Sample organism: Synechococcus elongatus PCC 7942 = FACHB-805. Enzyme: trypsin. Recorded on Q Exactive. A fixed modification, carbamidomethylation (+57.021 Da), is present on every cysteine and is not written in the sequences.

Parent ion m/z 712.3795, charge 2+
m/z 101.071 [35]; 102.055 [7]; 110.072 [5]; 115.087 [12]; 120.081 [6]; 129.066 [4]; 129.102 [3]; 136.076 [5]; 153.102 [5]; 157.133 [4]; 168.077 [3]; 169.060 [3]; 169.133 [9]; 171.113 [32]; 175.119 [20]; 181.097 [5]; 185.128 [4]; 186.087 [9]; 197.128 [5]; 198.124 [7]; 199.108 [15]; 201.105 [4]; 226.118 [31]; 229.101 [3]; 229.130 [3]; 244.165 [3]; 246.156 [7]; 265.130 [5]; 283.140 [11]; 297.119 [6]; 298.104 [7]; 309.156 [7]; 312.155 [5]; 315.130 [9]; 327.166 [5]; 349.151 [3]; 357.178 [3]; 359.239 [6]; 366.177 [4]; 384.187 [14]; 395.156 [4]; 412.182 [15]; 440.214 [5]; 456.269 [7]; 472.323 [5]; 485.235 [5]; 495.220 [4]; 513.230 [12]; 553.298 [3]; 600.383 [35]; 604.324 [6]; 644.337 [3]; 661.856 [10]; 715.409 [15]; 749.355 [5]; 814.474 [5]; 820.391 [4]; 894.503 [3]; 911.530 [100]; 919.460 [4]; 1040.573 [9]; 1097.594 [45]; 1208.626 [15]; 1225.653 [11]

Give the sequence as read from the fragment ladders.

Neutral mass 1422.744 Da (precursor m/z 712.3795, 2+).

y-ion series, C-terminus onward, starting at 19.018 (water plus a proton):
y1 175.119: +156.101 = R
y2 246.156: +71.037 = A
y3 359.239: +113.083 = L/I
y4 472.323: +113.084 = L/I
y5 600.383: +128.060 = Q
y6 715.409: +115.026 = D
y7 814.474: +99.065 = V
y8 911.530: +97.056 = P
y9 1040.573: +129.043 = E
y10 1097.594: +57.021 = G
y11 1225.653: +128.059 = Q
MH+ - last y ion: 198.10 = a gap (could be P + T, in either order)

Series: b; read from: N-terminus; start: a proton (1.007):
b2 199.108: +198.101 = a gap (could be P + T, in either order)
b3 327.166: +128.058 = Q
b4 384.187: +57.021 = G
b5 513.230: +129.043 = E

The steps fix [198.101]QGEPVDQLLAR, where a mass stands for residues that they leave open. Each L may be isoleucine.

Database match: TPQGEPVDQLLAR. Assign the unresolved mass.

Gap 198.101 -> TP (198.100)
The whole peptide comes to 1422.747 Da, against 1422.744 measured.

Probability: 0.99
Ion assignments: immonium Q (101.071) | immonium E (102.055) | int LA-CO (157.133) | int PV-CO (169.133) | a2 (171.113) | y1 (175.119) | b2-H2O (181.097) | int LA (185.128) | int QG (186.087) | int PV (197.128) | int PQ-CO (198.124) | b2 (199.108) | int PQ (226.118) | y2-NH3 (229.130) | y2 (246.156) | int PQG (283.140) | int QGE-H2O (297.119) | b3-H2O (309.156) | int PVD (312.155) | int QGE (315.130) | b3 (327.166) | int DQL (357.178) | y3 (359.239) | b4-H2O (366.177) | b4 (384.187) | int PQGE (412.182) | int PVDQ (440.214) | y8++ (456.269) | y4 (472.323) | a5 (485.235) | b5-H2O (495.220) | b5 (513.230) | int PVDQL (553.298) | y5 (600.383) | y11-H2O++ (604.324) | y12++ (661.856) | y6 (715.409) | y7 (814.474) | y8-NH3 (894.503) | y8 (911.530) | y9 (1040.573) | y10 (1097.594) | y11-NH3 (1208.626) | y11 (1225.653)